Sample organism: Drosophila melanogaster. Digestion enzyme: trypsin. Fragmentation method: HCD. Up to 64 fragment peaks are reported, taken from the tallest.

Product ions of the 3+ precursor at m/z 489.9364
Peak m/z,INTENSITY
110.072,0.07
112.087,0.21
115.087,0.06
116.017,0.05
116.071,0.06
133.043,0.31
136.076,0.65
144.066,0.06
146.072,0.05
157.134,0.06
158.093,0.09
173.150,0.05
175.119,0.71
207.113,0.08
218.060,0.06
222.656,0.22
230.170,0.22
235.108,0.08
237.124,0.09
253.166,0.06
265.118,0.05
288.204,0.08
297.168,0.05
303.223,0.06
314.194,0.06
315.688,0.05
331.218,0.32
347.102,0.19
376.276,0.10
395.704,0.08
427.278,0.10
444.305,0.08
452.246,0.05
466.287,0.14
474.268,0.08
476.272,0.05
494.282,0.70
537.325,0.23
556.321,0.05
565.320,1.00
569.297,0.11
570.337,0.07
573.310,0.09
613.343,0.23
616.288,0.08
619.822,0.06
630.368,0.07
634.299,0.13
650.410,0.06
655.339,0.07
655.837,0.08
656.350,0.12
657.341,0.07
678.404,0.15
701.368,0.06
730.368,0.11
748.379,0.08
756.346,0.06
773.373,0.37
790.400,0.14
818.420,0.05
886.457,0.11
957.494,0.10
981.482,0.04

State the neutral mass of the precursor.
The expression (m/z − 1.00728) × 3 evaluates to 1466.787 Da.

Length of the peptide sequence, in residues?
Length: 10 residues.

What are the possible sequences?
(tmt)-TYAIC(cam)GEIRR
Est. probability: 99%
Other possibilities: nothing close

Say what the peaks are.
* 112.09 = immonium R-NH3
* 133.04 = immonium C(cam)
* 136.08 = immonium Y
* 158.09 = y1-NH3
* 175.12 = y1
* 207.11 = internal YA-CO
* 218.06 = internal C(cam)G
* 222.66 = y3^2
* 230.17 = cleaved tag
* 235.11 = internal YA
* 303.22 = a1
* 314.19 = y2-NH3
* 315.69 = y5^2
* 331.22 = b1
* 347.10 = internal C(cam)GE
* 395.70 = y6^2
* 427.28 = y3-NH3
* 444.31 = y3
* 452.25 = y7^2
* 466.29 = a2
* 476.27 = b2-H2O
* 494.28 = b2
* 537.33 = a3
* 556.32 = y4-NH3
* 565.32 = b3
* 569.30 = y9^2
* 613.34 = y5-NH3
* 630.37 = y5
* 650.41 = a4
* 678.40 = b4
* 773.37 = y6-NH3
* 790.40 = y6
* 886.46 = y7-NH3
* 957.49 = y8-NH3

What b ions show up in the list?
b1, b2, b3 and b4.

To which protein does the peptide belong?
Small ribosomal subunit protein eS21 (RpS21, O76927), residues 52 to 61 (other genes whose proteins hold it: 1).

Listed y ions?
y1, y3, y5, y6, y7 and y9.

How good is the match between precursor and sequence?
The deviation from the calculated m/z of 489.9362 is +0.5 ppm.